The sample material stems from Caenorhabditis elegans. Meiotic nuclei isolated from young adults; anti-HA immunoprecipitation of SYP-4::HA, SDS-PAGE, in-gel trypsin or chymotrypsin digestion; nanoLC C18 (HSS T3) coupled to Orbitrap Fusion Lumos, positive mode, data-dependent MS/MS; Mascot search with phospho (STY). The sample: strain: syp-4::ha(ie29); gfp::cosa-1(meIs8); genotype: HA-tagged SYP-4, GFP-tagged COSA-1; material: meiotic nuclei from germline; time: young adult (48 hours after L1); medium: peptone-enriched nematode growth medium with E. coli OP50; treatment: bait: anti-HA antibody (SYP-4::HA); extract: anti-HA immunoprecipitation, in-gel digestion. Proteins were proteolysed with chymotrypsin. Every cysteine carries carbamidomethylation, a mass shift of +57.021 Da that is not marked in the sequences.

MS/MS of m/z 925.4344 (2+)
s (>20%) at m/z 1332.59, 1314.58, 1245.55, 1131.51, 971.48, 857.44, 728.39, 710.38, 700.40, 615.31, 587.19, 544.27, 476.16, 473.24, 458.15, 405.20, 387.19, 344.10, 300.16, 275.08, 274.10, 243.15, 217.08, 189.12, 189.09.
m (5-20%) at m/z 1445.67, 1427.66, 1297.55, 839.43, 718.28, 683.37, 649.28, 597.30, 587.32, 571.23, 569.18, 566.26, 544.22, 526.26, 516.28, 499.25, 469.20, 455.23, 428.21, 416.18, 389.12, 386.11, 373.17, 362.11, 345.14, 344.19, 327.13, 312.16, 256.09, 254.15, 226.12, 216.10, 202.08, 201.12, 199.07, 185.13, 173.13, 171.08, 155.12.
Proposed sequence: KNTEAALENCNSISEGL
Certainty: 99%
Calculated mass: 1848.8524 Da
Precursor error: +1.0 ppm
Matched intensity: 86%
Species: Caenorhabditis elegans
Annotated peaks: 173.13 = internal SI-CO | 185.13 = internal AL | 189.09 = internal SE-CO | 189.12 = y2 | 199.07 = internal SE-H2O | 201.12 = internal SI | 202.08 = internal NS | 216.10 = internal NT | 217.08 = internal SE | 226.12 = b2-NH3 | 243.15 = b2 | 256.09 = internal SEG-H2O | 274.10 = internal SEG | 275.08 = internal NC | 300.16 = y3-H2O | 327.13 = internal NTE-H2O | 344.10 = internal CNS-H2O | 344.19 = b3 | 345.14 = internal NTE | 362.11 = internal CNS | 373.17 = internal TEAA | 387.19 = y4-H2O | 389.12 = internal NCN | 405.20 = y4 | 416.18 = internal NTEA | 428.21 = internal ALEN | 455.23 = b4-H2O | 473.24 = b4 | 476.16 = internal NCNS | 516.28 = a5 | 526.26 = b5-H2O | 544.27 = b5 | 566.26 = b10^2 | 587.32 = a6 | 597.30 = b6-H2O | 615.31 = b6 | 700.40 = a7 | 710.38 = b7-H2O | 728.39 = b7 | 839.43 = b8-H2O | 857.44 = b8 | 971.48 = b9 | 1131.51 = b10 | 1245.55 = b11 | 1314.58 = b12-H2O | 1332.59 = b12 | 1427.66 = b13-H2O | 1445.67 = b13